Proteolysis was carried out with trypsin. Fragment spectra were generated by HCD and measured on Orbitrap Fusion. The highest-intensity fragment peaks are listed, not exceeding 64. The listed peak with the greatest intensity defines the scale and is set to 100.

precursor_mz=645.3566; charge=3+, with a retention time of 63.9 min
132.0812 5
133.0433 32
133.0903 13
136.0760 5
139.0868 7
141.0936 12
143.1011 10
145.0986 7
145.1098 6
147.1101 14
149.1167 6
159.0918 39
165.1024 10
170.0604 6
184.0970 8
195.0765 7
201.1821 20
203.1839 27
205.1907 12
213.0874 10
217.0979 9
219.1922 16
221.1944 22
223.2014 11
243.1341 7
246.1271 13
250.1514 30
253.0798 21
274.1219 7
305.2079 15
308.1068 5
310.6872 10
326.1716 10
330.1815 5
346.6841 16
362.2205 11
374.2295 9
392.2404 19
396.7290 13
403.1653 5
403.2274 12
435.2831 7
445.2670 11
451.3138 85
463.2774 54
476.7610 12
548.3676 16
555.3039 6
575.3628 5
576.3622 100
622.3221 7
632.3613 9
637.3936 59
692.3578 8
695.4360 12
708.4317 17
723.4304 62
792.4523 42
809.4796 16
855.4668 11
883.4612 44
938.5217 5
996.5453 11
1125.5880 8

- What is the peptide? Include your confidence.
  [iTRAQ8plex]-SALFC[Carbamidomethyl]LETAWK[iTRAQ8plex], 99%

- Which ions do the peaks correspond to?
  133.0433 (imm(C(cam))); 159.0918 (imm(W)); 243.1341 (internal-LE); 246.1271 (internal-C[Carbamidomethyl]L-CO); 274.1219 (internal-C[Carbamidomethyl]L); 308.1068 (internal-FC[Carbamidomethyl]); 310.6872 (y2-NH3^2); 392.2404 (b1); 396.7290 (y4-NH3^2); 403.1653 (internal-C[Carbamidomethyl]LE); 435.2831 (a2); 445.2670 (b2-H2O); 451.3138 (y1); 463.2774 (b2); 548.3676 (a3); 576.3622 (b3); 637.3936 (y2); 695.4360 (a4); 708.4317 (y3); 723.4304 (b4); 792.4523 (y4-NH3); 809.4796 (y4); 855.4668 (a5); 883.4612 (b5); 938.5217 (y5); 996.5453 (b6); 1125.5880 (b7)

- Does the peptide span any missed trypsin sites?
  Zero.

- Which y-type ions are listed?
  y1, y2, y3, y4 and y5.

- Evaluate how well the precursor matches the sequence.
  Referenced to the computed m/z of 645.3604, the error is -5.8 ppm.